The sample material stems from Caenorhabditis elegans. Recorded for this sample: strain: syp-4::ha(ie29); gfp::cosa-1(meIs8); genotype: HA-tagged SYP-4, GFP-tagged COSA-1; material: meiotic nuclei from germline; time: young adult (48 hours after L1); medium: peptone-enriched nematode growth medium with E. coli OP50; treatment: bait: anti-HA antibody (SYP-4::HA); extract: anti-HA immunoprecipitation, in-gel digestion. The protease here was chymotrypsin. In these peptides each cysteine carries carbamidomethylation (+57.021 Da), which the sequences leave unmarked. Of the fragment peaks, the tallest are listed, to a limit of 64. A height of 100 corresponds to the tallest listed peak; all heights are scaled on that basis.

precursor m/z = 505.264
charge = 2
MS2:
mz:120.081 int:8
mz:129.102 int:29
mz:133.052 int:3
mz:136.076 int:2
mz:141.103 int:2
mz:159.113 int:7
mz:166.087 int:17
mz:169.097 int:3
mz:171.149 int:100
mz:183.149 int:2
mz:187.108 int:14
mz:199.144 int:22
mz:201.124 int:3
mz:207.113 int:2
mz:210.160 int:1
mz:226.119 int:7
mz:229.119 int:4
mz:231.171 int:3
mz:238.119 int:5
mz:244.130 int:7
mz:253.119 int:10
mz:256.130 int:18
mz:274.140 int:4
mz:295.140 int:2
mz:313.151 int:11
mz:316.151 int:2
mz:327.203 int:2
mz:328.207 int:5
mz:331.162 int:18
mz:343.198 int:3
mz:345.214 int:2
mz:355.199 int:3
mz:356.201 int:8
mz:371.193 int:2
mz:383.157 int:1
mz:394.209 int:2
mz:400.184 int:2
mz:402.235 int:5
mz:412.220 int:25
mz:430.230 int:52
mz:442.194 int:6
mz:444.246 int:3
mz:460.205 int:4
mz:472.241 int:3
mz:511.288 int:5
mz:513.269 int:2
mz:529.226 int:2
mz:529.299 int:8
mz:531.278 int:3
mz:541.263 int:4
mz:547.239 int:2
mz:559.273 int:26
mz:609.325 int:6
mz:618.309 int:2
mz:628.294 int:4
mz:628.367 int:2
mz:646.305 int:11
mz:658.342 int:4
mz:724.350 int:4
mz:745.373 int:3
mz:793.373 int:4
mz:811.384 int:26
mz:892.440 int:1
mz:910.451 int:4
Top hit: VVSDKVESF - 99%
Modifications: none
Elemental formula: C45H72N10O16
Matched intensity: 55%
Backbone bonds with an ion: 8 of 8
Species: Caenorhabditis elegans
Labelled peaks: 171.149 is a2, 430.230 is internal-VSDK, 811.384 is y7, 199.144 is b2, 331.162 is internal-SDK, 166.087 is y1, 313.151 is internal-SDK-H2O, 253.119 is y2, 120.081 is immonium F, 529.299 is b5, 609.325 is y5, 511.288 is b5-H2O, 793.373 is y7-H2O, 910.451 is y8, 724.350 is y6, 444.246 is internal-KVES, 343.198 is internal-DKV, 472.241 is internal-DKVE, 316.151 is internal-VES, 628.367 is b6, 892.440 is y8-H2O